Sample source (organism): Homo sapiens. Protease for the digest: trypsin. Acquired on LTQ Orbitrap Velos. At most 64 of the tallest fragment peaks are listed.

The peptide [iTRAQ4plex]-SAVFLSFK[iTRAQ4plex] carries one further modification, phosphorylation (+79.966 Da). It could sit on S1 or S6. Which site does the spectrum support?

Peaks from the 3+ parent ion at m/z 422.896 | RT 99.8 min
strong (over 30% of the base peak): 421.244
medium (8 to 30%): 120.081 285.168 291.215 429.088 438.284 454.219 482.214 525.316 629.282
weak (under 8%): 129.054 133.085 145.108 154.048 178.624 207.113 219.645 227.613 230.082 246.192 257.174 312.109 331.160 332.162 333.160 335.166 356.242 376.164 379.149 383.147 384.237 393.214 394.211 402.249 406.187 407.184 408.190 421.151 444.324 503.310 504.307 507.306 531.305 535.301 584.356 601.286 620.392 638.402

What is seen for b3 at 482.214, y3 at 525.316 and b4 at 629.282 fits S1 and does not fit S6. With the modification at S1, the peptide reads [iTRAQ4plex]-S[Phospho]AVFLSFK[iTRAQ4plex].

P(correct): 0.99
Peak labels: 291.215 -> y1 | 120.081 -> imm(F) | 482.214 -> b3 | 525.316 -> y3 | 438.284 -> y2 | 285.168 -> b2-H3PO4 | 454.219 -> a3 | 629.282 -> b4 | 384.237 -> b3-H3PO4 | 601.286 -> a4 | 531.305 -> b4-H3PO4 | 312.109 -> b1 | 620.392 -> y4-H2O | 507.306 -> y3-H2O | 638.402 -> y4 | 145.108 -> cleaved tag | 219.645 -> y2++ | 383.147 -> b2